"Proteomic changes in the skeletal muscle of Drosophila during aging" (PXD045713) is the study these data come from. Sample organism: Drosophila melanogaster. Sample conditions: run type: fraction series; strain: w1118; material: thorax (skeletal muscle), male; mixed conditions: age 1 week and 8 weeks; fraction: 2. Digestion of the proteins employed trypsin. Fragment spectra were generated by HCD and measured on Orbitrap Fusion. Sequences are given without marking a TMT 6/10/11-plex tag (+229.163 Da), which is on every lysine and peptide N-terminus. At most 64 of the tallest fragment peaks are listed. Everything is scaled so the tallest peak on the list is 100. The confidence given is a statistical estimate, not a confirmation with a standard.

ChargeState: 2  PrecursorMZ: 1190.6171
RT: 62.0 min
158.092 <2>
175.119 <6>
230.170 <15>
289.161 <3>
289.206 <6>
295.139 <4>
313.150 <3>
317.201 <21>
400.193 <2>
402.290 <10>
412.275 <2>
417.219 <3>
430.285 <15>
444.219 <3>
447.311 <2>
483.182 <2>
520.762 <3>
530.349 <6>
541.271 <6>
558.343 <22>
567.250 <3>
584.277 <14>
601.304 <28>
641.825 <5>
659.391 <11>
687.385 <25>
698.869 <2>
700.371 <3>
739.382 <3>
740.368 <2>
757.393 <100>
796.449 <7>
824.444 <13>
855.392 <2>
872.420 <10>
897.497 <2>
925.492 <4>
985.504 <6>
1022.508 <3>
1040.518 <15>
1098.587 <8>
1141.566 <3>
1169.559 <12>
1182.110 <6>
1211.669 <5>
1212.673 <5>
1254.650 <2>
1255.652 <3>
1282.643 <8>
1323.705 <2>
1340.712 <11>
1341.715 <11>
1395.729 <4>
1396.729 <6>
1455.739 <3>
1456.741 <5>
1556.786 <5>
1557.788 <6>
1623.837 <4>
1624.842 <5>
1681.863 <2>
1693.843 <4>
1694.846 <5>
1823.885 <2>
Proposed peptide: SIQEHTDEILIDGVPSQGGR
Estimated confidence: 0.99
Monoisotopic mass: 2379.2233 Da
Precursor mass error: -1.5 ppm
Matched intensity: 94%
Cleavages seen: 17 of 19
Organism: Drosophila melanogaster
Order not fixed by the main ion series: P15-S16
Identified fragments: y1-17 (158.09), y1 (175.12), intact tag (230.17), y3 (289.16), a1 (289.21), PSQ-18 internal (295.14), PSQ internal (313.15), b1 (317.20), y4-17 (400.19), a2 (402.29), b2-18 (412.28), y4 (417.22), b2 (430.29), EHTD internal (483.18), a3 (530.35), b3 (558.34), y6-17 (584.28), y6 (601.30), a4 (659.39), b4 (687.39), y7 (700.37), y8-18 (739.38), y8-17 (740.37), y8 (757.39), a5 (796.45), b5 (824.44), y9-17 (855.39), y9 (872.42), a6 (897.50), b6 (925.49), y10 (985.50), b7-18 (1022.51), b7 (1040.52), y11 (1098.59), a8 (1141.57), b8 (1169.56), precursor-17(2+) (1182.11), y12 (1211.67), y12 M+1 (1212.67), a9 (1254.65), a9 M+1 (1255.65), b9 (1282.64), y13 (1340.71), y13 M+1 (1341.72), b10 (1395.73), b10 M+1 (1396.73), y14 (1455.74), y14 M+1 (1456.74), y15 (1556.79), y15 M+1 (1557.79), b12 (1623.84), b12 M+1 (1624.84), y16 (1693.84), y16 M+1 (1694.85)